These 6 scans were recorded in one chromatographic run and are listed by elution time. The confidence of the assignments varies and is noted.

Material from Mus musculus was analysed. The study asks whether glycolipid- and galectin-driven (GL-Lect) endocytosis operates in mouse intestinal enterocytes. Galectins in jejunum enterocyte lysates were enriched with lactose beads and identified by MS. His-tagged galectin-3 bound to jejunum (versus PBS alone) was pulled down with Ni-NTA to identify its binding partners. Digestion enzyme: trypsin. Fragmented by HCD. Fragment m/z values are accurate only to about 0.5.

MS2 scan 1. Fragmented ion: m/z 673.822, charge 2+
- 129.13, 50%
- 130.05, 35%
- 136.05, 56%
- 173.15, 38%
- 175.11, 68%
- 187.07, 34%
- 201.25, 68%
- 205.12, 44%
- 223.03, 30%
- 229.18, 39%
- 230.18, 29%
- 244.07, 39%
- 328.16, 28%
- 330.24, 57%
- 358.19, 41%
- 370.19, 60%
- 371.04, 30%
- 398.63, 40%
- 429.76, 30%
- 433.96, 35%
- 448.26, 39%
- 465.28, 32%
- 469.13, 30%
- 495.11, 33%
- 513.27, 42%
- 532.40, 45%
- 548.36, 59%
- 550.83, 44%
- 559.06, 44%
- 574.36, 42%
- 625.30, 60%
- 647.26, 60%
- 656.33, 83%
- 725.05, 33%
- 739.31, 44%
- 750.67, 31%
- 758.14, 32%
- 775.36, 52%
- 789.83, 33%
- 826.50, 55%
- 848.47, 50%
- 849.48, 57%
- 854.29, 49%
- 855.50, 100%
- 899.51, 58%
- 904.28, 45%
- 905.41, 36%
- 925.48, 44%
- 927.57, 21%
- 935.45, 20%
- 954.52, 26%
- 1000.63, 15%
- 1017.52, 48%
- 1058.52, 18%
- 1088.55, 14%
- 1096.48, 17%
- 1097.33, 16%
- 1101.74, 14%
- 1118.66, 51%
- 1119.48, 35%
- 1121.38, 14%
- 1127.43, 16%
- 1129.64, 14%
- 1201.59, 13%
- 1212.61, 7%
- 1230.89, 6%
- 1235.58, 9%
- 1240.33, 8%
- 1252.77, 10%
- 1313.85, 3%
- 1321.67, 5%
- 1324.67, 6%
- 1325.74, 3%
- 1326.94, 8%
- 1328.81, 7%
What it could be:
1. VETLEQDNGWR, very strong, 99%
Mods: none
Monoisotopic mass: 1345.6262 Da
Intensity explained: 22%
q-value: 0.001
Organism: Mus musculus
Precursor neutral mass: 1345.629 Da
Explained peaks: 175.11 y1 | 201.25 a2 | 229.18 b2 | 330.24 b3 | 532.40 y4 | 647.26 y5 | 775.36 y6 | 904.28 y7 | 1017.52 y8 | 1118.66 y9 | 1119.48 y9+i

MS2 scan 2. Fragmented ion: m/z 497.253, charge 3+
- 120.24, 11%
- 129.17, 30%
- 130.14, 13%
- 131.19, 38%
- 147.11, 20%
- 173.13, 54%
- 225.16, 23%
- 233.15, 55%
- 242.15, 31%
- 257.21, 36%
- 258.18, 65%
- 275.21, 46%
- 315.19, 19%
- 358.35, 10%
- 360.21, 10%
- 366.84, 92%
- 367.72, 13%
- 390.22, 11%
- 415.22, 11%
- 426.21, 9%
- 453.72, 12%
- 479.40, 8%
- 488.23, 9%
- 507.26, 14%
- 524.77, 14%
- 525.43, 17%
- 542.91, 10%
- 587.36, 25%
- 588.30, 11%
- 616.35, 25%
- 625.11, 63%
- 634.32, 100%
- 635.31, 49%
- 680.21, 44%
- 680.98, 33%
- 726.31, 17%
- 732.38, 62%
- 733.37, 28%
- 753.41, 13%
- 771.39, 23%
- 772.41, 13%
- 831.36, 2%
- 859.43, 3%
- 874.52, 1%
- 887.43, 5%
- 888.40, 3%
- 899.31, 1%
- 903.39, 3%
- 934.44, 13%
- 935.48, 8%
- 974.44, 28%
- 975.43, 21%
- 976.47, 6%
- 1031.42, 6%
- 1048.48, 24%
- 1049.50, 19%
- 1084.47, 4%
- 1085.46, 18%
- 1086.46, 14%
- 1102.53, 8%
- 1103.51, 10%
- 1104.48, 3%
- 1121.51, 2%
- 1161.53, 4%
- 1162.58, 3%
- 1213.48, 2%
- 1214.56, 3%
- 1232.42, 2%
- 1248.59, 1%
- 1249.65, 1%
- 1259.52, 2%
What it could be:
1. IQSINYHPFDQK, strong, 90%
Mods: none
Monoisotopic mass: 1488.7361 Da
Intensity explained: 44%
Precursor neutral mass: 1488.737 Da
Explained peaks: 129.17 y1-18 | 147.11 y1 | 225.16 b2-17 | 242.15 b2 | 257.21 y2-18 | 258.18 y6^3 or y2-17 | 275.21 y2 | 360.21 b6^2 | 390.22 y3 | 524.77 y8^2 | 625.11 y10^2 | 634.32 y5 | 635.31 y5+i | 753.41 y6-18 | 771.39 y6 | 772.41 y6+i | 934.44 y7 | 1031.42 y8-17 | 1048.48 y8 | 1049.50 y8+i | 1161.53 y9 | 1162.58 y9+i | 1248.59 y10

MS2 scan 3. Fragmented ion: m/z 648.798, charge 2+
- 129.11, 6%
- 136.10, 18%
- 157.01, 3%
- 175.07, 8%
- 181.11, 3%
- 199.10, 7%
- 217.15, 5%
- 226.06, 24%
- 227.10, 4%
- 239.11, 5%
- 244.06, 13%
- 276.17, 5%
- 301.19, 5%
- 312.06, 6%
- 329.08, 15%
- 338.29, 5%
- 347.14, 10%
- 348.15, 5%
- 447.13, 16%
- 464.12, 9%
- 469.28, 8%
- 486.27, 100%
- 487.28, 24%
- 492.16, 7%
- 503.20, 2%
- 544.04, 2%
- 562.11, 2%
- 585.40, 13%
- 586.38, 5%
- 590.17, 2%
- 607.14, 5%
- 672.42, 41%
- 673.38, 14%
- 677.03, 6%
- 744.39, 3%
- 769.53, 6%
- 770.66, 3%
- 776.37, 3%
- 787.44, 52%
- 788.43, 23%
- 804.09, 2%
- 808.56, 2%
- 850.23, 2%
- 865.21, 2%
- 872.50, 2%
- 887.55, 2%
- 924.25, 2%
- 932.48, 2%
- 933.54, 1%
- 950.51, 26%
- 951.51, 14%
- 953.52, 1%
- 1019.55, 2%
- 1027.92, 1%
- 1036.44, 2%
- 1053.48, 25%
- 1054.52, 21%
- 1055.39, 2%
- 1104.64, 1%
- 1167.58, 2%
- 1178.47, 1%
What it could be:
1. ENCYDSVPITR, strong, 90%
Organism: Mus musculus
Precursor neutral mass: 1295.581 Da
Explained peaks: 136.10 immonium Y | 175.07 y1 | 226.06 b2-18 | 244.06 b2 | 276.17 y2 | 329.08 b3-18 | 347.14 b3 | 469.28 y4-17 | 486.27 y4 | 487.28 y4+i | 492.16 b4-18 | 585.40 y5 | 586.38 y5+i | 607.14 b5-18 | 672.42 y6 | 673.38 y6+i | 769.53 y7-18 | 770.66 y7-18+i | 787.44 y7 | 788.43 y7+i | 932.48 y8-18 | 950.51 y8 | 951.51 y8+i | 1036.44 y9-17 | 1053.48 y9 | 1054.52 y9+i

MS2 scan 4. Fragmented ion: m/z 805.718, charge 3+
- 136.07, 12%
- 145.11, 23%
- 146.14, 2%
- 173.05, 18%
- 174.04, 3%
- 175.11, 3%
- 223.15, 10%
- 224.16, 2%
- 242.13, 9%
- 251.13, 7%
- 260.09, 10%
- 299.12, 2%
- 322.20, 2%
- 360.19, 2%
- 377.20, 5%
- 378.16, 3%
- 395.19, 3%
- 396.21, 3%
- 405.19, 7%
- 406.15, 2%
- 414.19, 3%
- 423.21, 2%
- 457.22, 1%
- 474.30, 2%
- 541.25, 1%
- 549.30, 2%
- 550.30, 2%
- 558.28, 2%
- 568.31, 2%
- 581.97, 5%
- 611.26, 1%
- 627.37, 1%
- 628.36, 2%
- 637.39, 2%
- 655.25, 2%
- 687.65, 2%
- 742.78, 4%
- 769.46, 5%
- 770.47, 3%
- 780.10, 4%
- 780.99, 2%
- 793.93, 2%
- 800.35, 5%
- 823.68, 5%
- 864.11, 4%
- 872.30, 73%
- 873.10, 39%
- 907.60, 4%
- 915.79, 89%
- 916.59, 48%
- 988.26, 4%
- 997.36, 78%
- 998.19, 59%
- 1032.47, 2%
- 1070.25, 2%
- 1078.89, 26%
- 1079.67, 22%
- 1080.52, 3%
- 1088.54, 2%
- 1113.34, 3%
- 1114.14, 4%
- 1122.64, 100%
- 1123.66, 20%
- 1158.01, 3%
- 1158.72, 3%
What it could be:
1. TASYYSPSGQREFTAGYVQFR, very strong, 99%
Mods: none
Monoisotopic mass: 2414.1291 Da
Intensity explained: 47%
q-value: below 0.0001
Organism: Mus musculus
Precursor neutral mass: 2414.132 Da
Explained peaks: 136.07 immonium Y | 145.11 a2 | 173.05 b2 | 175.11 y1 | 242.13 b3-18 | 260.09 b3 | 395.19 a4 | 405.19 b4-18 | 406.15 b4-18+i | 423.21 b4 | 568.31 b5-18 | 769.46 y6 | 872.30 y15^2 | 915.79 y16^2 | 997.36 y17^2 | 1078.89 y18^2

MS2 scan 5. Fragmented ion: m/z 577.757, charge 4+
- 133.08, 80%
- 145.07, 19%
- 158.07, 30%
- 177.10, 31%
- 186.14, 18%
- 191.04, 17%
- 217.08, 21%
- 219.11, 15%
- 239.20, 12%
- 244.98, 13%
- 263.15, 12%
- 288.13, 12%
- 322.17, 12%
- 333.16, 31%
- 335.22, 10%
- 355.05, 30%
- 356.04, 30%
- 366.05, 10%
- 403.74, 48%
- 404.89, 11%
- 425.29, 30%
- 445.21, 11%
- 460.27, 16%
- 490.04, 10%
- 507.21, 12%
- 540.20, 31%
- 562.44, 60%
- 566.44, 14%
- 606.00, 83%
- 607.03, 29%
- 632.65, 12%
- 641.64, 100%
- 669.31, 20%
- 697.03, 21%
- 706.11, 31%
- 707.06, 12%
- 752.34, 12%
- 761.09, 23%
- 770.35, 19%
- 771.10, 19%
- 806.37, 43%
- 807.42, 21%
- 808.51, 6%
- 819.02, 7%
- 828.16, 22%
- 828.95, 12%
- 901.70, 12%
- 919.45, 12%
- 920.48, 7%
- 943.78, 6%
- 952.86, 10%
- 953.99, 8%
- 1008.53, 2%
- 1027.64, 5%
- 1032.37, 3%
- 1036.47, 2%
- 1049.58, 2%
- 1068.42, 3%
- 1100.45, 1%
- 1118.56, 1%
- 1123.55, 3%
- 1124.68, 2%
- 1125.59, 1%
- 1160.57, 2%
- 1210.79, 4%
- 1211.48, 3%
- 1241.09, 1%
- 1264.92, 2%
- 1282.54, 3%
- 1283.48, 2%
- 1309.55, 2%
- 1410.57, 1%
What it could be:
1. NAFACFDEEASGFIHEDHLR, strong, 90%
Organism: Mus musculus
Precursor neutral mass: 2306.999 Da
Explained peaks: 145.07 y2^2 | 158.07 a2 or y1-17 | 186.14 b2 | 288.13 y2 | 333.16 b3 | 335.22 y5^2 | 403.74 y6^2 | 425.29 y3 | 460.27 y7^2 | 507.21 b5 | 540.20 y4 | 562.44 y9^2 | 606.00 y10^2 | 641.64 y11^2 | 669.31 y5 | 697.03 y12-18^2 | 706.11 y12^2 | 770.35 y13^2 | 806.37 y6 | 807.42 y6+i | 819.02 y14-18^2 | 828.16 y14^2 | 901.70 y15^2 | 919.45 y7 | 920.48 y7+i | 952.86 y16^2 | 1049.58 y8-17 | 1123.55 y9 | 1124.68 y9+i | 1410.57 y12

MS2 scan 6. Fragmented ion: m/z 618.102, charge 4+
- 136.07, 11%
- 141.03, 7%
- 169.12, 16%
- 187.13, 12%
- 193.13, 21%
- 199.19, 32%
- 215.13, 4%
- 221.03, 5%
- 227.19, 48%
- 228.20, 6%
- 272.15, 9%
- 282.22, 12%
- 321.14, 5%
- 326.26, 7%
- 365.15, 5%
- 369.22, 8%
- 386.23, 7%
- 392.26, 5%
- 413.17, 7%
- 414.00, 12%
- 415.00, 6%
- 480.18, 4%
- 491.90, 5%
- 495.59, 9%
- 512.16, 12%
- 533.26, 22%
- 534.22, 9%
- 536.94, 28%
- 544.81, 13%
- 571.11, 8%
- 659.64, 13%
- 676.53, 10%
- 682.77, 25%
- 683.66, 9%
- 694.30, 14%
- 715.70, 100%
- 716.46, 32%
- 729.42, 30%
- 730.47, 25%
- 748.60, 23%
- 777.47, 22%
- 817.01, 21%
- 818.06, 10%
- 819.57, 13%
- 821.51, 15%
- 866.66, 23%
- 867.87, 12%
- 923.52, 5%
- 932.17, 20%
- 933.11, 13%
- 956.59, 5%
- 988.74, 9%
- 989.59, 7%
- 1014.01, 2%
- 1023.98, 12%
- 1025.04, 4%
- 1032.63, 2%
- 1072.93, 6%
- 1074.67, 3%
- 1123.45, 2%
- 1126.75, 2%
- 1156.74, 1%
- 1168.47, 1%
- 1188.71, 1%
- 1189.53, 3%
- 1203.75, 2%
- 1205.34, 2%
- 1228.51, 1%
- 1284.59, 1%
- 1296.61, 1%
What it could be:
1. ILVPALMVTAEKDIVLRPEM[Oxidation]SK, moderate, 80%
2. ILVPALM[Oxidation]VTAEKDIVLRPEMSK, very weak, 5%
Positional isomers that this scan does not fully resolve.
Organism: Mus musculus
Precursor neutral mass: 2468.379 Da
Explained peaks under the best match: 199.19 a2 | 227.19 b2 | 326.26 b3 | 544.81 y9^2 | 659.64 y17^3 | 715.70 y19^3 | 817.01 y14^2 | 819.57 b8-18 | 866.66 y15^2 | 932.17 y16^2 or b17^2 | 988.74 y17^2 | 1023.98 y18^2 | 1072.93 y19^2